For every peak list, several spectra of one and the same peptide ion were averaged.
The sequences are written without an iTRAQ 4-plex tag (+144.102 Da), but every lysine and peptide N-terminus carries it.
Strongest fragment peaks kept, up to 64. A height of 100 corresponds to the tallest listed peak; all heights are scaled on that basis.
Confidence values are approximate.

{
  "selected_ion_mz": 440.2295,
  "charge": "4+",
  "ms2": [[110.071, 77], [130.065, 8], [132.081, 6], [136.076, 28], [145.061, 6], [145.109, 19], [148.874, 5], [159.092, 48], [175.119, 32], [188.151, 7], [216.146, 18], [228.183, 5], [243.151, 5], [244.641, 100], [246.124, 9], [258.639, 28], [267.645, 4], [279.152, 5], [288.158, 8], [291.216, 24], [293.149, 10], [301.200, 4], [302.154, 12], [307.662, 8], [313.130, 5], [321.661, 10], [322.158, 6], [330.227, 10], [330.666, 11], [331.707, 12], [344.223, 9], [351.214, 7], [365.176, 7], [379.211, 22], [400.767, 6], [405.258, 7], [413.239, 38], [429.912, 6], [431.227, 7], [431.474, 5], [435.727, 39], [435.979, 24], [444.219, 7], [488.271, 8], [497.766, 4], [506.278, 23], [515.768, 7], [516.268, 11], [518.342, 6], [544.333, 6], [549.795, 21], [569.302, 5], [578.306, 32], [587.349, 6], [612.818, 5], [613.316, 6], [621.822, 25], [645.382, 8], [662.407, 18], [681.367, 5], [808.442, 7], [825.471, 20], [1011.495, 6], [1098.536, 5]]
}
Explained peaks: y1 +R = 175.119, y4 +TNK = 662.407, y4++ = 331.707, y5 +Y = 825.471, y5++ = 413.239, y6++ +W = 506.278, y7++ +S = 549.795, y8++ +G = 578.306, y9++ +S = 621.822, b1 +A = 216.146, b2 +Y = 379.211, b3 +H = 516.268, b3++ = 258.639, b4++ +S = 302.154, b5++ +G = 330.666, y3-NH3 = 544.333, y4-NH3 = 645.382, y5-NH3 = 808.442, y6-NH3++ = 497.766, y8-H2O++ = 569.302, y9-H2O++ = 612.818, b4-H2O++ = 293.149, b5-H2O++ = 321.661, b6-H2O++ = 365.176, a1 = 188.151, a2 = 351.214, a3 = 488.271, precursor-H2O++++ = 435.727, internal-SG = 145.061, H immonium = 110.071, Y immonium = 136.076, W immonium = 159.092, cleaved tag = 145.109, b5-H2O++ isotope = 322.158, precursor-H2O++++ isotope = 435.979, y9-H2O++ isotope = 613.316
Candidate sequences:
* AYHSGSWYTNKR (prob. 99%)
Molecular formula: C74[13C]6H116N22[15N]2O21; Backbone bonds with an ion: 9 of 11; Residues whose order the peaks leave open: T9-K11

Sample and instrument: Species sampled: Plasmodium falciparum. The method of fragmentation was HCD.